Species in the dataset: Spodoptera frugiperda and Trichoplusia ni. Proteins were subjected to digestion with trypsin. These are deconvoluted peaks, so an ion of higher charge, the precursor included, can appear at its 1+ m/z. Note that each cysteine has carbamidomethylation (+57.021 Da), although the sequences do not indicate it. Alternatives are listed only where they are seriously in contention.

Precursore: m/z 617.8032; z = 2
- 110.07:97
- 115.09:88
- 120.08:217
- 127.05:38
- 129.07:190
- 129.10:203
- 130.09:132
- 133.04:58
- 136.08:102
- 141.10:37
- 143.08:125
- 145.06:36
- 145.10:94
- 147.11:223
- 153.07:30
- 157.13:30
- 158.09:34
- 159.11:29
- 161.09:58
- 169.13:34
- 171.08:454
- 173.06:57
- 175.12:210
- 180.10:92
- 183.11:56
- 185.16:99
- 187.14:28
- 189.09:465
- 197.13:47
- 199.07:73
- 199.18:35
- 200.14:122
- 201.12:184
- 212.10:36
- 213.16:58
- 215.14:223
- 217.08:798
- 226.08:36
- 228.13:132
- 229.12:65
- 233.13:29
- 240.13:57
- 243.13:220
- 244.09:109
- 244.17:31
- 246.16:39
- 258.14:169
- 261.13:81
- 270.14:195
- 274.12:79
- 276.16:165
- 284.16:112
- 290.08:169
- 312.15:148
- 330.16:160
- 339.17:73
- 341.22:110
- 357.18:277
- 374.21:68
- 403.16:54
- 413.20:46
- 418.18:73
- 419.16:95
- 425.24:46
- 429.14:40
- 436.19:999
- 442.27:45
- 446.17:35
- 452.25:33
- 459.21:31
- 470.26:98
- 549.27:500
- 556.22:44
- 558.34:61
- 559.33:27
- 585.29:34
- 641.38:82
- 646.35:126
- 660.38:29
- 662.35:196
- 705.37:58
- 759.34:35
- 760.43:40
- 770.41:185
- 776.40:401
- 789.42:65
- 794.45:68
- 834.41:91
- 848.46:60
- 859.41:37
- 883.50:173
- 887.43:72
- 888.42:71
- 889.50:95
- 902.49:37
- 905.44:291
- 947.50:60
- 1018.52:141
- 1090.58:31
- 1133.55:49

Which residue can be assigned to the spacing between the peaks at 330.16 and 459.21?
The separation is 129.05, consistent with glutamate (E) at residue mass 129.04.

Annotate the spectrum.
| m/z | ion |
|---|---|
| 436.19 | y3 |
| 217.08 | b2 |
| 549.27 | y4 |
| 189.09 | a2 |
| 776.40 | y6 |
| 905.44 | y7 |
| 357.18 | internal-LEN |
| 215.14 | internal-LE-CO |
| 147.11 | y1 |
| 243.13 | internal-LE |
| 129.10 | y1-H2O |
| 662.35 | y5 |
| 201.12 | internal-DL-CO |
| 290.08 | internal-CE |
| 258.14 | y2-H2O |
| 276.16 | y2 |
| 330.16 | b3 |
| 312.15 | b3-H2O |
| 1018.52 | y8 |
| 130.09 | y1-NH3 |
| 228.13 | internal-NL |
| 200.14 | internal-NL-CO |
| 341.22 | internal-NLI |
| 244.09 | internal-EN |
| 470.26 | internal-LENL |
| 419.16 | y3-NH3 |
| 274.12 | internal-IC |
| 339.17 | internal-LEN-H2O |
| 199.07 | b2-H2O |
| 418.18 | y3-H2O |
| 887.43 | y7-H2O |
| 888.42 | y7-NH3 |
| 229.12 | internal-DL |
| 133.04 | immonium C(cam) |
| 403.16 | internal-ICE |
| 1133.55 | y9 |
| 556.22 | b5-NH3 |
| 226.08 | internal-EN-H2O |
| 459.21 | b4 |

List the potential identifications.
TDLENLICEK (high, 99%)